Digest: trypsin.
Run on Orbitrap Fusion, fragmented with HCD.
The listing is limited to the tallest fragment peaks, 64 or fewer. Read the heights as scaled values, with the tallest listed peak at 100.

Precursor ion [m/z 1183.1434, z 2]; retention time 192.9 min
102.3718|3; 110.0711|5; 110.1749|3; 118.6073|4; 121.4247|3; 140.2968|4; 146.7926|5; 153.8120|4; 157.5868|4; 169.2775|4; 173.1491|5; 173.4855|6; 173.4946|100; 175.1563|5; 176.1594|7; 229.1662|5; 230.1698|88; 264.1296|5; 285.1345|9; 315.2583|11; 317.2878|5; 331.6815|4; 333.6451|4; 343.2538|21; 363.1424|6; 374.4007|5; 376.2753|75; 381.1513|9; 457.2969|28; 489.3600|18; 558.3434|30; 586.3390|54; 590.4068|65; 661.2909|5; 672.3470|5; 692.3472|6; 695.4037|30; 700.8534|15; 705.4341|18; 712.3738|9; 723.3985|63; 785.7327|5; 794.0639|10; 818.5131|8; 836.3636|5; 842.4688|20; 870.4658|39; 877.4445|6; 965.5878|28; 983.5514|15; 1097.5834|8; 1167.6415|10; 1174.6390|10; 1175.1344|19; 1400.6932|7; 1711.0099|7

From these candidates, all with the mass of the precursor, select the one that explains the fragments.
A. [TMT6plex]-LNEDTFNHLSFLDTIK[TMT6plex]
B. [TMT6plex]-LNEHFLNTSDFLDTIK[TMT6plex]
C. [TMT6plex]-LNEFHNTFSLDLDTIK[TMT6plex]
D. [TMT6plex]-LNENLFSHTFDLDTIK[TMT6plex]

B - [TMT6plex]-LNEHFLNTSDFLDTIK[TMT6plex]. How many b and y ions does each candidate match? 11 for A, 16 for B, 9 for C and 8 for D.

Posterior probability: 99%
Assignments: 376.2753: y1 | 489.3600: y2 | 590.4068: y3 | 705.4341: y4 | 818.5131: y5 | 965.5878: y6 | 1167.6415: y8 | 343.2538: b1 | 457.2969: b2 | 586.3390: b3 | 723.3985: b4 | 870.4658: b5 | 983.5514: b6 | 1097.5834: b7 | 1400.6932: b10 | 700.8534: b10^2 | 315.2583: a1 | 558.3434: a3 | 695.4037: a4 | 842.4688: a5 | 1174.6390: prec-NH3^2 | 285.1345: internal HF | 363.1424: internal NEH-H2O | 381.1513: internal NEH | 110.0711: immonium H | 230.1698: whole tag | 1175.1344: prec-NH3^2 iso1